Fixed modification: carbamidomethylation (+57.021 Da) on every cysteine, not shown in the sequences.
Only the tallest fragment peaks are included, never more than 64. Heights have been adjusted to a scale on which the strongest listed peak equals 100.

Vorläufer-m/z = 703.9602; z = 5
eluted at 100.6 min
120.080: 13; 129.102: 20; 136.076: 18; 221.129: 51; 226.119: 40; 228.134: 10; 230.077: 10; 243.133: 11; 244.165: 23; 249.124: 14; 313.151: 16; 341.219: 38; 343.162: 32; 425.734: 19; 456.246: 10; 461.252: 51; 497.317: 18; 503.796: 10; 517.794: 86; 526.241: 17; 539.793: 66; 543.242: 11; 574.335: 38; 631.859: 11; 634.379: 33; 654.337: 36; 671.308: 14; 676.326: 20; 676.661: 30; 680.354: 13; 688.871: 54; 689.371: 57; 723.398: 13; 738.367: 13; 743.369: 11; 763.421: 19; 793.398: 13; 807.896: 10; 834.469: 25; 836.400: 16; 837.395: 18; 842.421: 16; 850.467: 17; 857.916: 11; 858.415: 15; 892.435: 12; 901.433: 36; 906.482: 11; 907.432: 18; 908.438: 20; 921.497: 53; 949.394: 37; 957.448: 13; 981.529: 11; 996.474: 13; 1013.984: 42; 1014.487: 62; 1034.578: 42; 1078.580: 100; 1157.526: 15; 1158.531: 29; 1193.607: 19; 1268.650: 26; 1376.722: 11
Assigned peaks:
  1078.580 y9
  517.794 b10²⁺
  539.793 y9²⁺
  1014.487 y17²⁺ iso1
  689.371 b13²⁺ iso1
  688.871 b13²⁺
  921.497 b9
  461.252 b9²⁺
  1013.984 y17²⁺
  1034.578 b10
  226.119 int PQ
  341.219 y3
  574.335 b11²⁺
  901.433 y15²⁺
  654.337 b6
  634.379 y5
  343.162 int LND
  676.661 y17³⁺ iso1
  244.165 y2
  676.326 y17³⁺
  129.102 y1-H2O
  763.421 y6
  425.734 b8²⁺
  1193.607 y10
  497.317 y4
  136.076 immonium Y
  526.241 int PGYHA
  313.151 int PQS
  858.415 y14²⁺ iso1
  120.080 immonium F
  738.367 int PFAEHR
  680.354 b13-NH3²⁺
  543.242 int PQSTE
  1376.722 b13
  981.529 y8
  857.916 y14²⁺
  456.246 int LLND
  228.134 int LN
  230.077 int ND
Peptide call: KPGYHAPVALLNDIPQSTEQYDPFAEHRPPK (99%)
Modified residues: none; Formula: C160H239N43O47; Monoisotopic mass: 3514.7634 Da; Mass error: +0.4 ppm; Cleavages seen: 17 of 30; From protein: Splicing factor 3B subunit 1 (SF3B1, O75533); Organism: Homo sapiens; Measured neutral mass: 3514.765 Da; Order not fixed by the main ion series: K1-A6, P7-V8, N12-D13, P15-Q16, T18-Y21, F24-A25, P30-K31

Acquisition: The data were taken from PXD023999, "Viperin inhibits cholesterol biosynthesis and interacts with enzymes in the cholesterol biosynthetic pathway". Sample: Homo sapiens. Enzymatic digestion was performed using trypsin. These are HCD spectra acquired on Orbitrap Fusion.